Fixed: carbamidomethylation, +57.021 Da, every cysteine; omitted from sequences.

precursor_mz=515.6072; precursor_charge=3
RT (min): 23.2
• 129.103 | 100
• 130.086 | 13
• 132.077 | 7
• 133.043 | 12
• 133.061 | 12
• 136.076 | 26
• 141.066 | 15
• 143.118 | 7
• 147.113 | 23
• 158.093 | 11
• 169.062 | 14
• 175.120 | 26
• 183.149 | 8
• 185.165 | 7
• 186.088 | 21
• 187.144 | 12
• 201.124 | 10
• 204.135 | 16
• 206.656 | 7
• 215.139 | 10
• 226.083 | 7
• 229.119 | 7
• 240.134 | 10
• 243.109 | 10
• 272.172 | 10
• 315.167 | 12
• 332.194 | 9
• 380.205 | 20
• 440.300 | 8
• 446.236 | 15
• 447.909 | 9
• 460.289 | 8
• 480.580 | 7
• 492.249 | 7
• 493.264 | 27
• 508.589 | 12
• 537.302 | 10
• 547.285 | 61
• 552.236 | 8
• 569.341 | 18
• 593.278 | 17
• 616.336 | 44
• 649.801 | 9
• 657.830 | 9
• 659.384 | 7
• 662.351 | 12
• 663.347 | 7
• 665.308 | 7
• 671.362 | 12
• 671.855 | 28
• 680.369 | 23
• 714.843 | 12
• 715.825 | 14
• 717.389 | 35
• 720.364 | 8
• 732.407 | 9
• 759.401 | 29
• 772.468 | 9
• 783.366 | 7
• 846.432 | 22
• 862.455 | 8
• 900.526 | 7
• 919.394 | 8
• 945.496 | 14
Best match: ANQGTKVEGITNQGK
P(correct): 0.99
Runners-up: nothing close
Formula: C63H109N21O24
Precursor mass error: +2.8 ppm
Cleavages seen: 11 of 14
From protein: Ribosome-binding protein 1 (RRBP1, Q9P2E9)
Protein positions: 554-568
Protein's organism: Homo sapiens
Neutral mass: 1543.800 Da
Fragment annotation:
129.103,y1-H2O
130.086,y1-NH3
147.113,y1
158.093,a2
169.062,b2-NH3
186.088,b2
204.135,y2
315.167,y3-NH3
332.194,y3
446.236,y4
537.302,y10^2
547.285,y5
616.336,y12^2
671.362,y13-H2O^2
671.855,y13-NH3^2
680.369,y13^2
717.389,y7
846.432,y8
945.496,y9
Another precursor seems to contribute: LDKSDSHPSDALTR (3+), giving y1 175.120, b2 229.119, y4 460.289, y6 662.351, y7 759.401, b7 783.366

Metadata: Sampled organism(s): Homo sapiens. Sample conditions: clinical group: histologically normal; time: fetal; material: liver; extract: basic reversed-phase peptide fractionation; method: basic reversed-phase fractionation, LTQ Orbitrap Elite; fraction: 11. The experiment used HCD for fragmentation.